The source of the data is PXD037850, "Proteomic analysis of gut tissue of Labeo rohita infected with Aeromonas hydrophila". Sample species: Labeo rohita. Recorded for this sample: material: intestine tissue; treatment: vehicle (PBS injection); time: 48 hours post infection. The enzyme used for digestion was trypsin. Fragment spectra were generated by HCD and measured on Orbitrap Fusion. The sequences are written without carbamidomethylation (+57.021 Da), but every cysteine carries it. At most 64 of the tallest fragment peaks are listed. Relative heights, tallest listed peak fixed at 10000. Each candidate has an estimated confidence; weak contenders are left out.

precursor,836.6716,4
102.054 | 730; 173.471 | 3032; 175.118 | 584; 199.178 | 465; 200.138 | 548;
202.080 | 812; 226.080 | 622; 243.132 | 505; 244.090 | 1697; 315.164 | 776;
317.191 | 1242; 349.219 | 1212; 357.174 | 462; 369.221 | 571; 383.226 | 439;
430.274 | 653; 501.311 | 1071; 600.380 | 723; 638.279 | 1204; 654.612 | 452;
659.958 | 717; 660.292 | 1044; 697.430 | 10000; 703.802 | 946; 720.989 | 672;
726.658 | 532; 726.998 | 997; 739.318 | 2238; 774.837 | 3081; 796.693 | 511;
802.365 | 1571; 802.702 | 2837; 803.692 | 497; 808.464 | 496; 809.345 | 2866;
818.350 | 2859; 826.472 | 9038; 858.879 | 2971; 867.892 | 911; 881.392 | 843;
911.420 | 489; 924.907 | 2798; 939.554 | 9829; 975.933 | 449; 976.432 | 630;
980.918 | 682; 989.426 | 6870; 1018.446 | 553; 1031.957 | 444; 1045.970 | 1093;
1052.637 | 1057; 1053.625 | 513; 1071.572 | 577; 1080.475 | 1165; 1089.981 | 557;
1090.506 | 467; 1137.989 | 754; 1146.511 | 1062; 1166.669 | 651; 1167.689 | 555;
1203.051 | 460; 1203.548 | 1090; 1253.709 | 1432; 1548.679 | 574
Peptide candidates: {"DDISHEALHEQMAASVNEISNLIEPVAIAAR": "high"}
Molecular formula: C142H231N41O50S; Monoisotopic mass: 3342.6514 Da; Intensity explained: 87%; Backbone bonds with an ion: 21 of 30; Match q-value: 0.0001; Observed mass: 3342.657 Da
Identified fragments:
Imm-E 102.054
y1 175.118
internal SN 202.080
internal NE-H2O 226.080
internal EI 243.132
internal NE 244.090
internal ISN 315.164
y3 317.191
y7^2+ 349.219
internal NEI 357.174
y4 430.274
y5 501.311
y6 600.380
b11^2+ 638.279
b18^3+ 659.958
b18^3+ isotope 660.292
y7 697.430
b12^2+ 703.802
b20^3+ 726.658
b20^3+ isotope 726.998
b13^2+ 739.318
b14^2+ 774.837
b22^3+ 802.365
b22^3+ isotope 802.702
y8-H2O 808.464
b15-H2O^2+ 809.345
b15^2+ 818.350
y8 826.472
b16-H2O^2+ 858.879
b16^2+ 867.892
b8 881.392
b17^2+ 924.907
y9 939.554
b18-NH3^2+ 980.918
b18^2+ 989.426
b9 1018.446
b19^2+ 1045.970
y10 1052.637
b20-H2O^2+ 1080.475
b21-NH3^2+ 1137.989
b21^2+ 1146.511
b22^2+ 1203.051
b22^2+ isotope 1203.548
y12 1253.709